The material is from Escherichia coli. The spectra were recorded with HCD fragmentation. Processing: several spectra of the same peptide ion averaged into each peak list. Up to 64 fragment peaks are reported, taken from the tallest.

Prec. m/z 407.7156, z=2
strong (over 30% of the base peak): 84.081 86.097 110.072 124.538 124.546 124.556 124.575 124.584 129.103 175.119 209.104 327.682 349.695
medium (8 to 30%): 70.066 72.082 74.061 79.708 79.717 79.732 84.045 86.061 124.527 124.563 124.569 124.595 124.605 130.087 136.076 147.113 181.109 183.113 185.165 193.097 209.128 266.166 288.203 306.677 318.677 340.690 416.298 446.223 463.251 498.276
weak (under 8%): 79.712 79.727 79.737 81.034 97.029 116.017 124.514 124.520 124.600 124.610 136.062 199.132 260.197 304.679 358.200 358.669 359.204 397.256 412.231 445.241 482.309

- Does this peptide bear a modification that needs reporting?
  Yes, the peptide bears carbamidomethylation on C5.

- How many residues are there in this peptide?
  7 residues in total.

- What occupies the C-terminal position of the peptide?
  Lysine, i.e. K.

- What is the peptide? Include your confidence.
  1. HAVSC[Carbamidomethyl]LK [0.99]

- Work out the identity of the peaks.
    72.082 Imm-V
  84.081 Imm-K-NH3
  86.097 Imm-L/I
  110.072 Imm-H
  129.103 y1-H2O
  130.087 y1-NH3
  147.113 y1
  181.109 a2
  209.104 b2
  260.197 y2

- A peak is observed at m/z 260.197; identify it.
  m/z 260.197 corresponds to y2, i.e. the last 2 residues (LK), charge 1+.

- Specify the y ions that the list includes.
  y1 and y2.

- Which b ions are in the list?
  b2.